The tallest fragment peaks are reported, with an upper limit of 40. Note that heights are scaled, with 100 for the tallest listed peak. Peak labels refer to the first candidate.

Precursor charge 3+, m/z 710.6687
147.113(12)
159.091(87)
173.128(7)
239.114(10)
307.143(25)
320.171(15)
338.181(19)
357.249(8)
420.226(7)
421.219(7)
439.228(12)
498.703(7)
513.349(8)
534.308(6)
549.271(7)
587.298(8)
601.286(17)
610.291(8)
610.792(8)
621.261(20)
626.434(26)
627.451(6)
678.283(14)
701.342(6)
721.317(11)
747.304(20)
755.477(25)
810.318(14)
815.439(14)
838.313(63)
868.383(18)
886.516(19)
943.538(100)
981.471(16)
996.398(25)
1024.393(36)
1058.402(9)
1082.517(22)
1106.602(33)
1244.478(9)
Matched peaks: 147.11 = y1 +K, 357.25 = y3 +PL, 513.35 = y4 +R, 626.43 = y5 +I, 755.48 = y6 +E, 886.52 = y7 +M, 943.54 = y8 +G, 1106.60 = y9 +Y, 320.17 = b2 +YR, 621.26 = b5 +GED, 678.28 = b6 +G, 838.31 = b7 +C[+57.0215], 1024.39 = b8 +W, 1244.48 = b10 +YG, 810.32 = a7, 996.40 = a8, 159.09 = immonium W
Top hit: YRGEDGC[+57.0215]WYGMEIRPLK 99%
Modifications: carbamidomethylation on C7
Calculated monoisotopic mass: 2128.9823 Da
Precursor error: +0.9 ppm
Matched intensity: 66%
Cleavages seen: 12 of 16
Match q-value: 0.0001
Observed mass: 2128.984 Da
Order not shown by the fragments: Y1-R2, G3-D5, P15-L16

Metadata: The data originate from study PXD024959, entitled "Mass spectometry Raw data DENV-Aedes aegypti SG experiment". Species listed for the study: Aedes aegypti and Dengue virus. Digest: trypsin.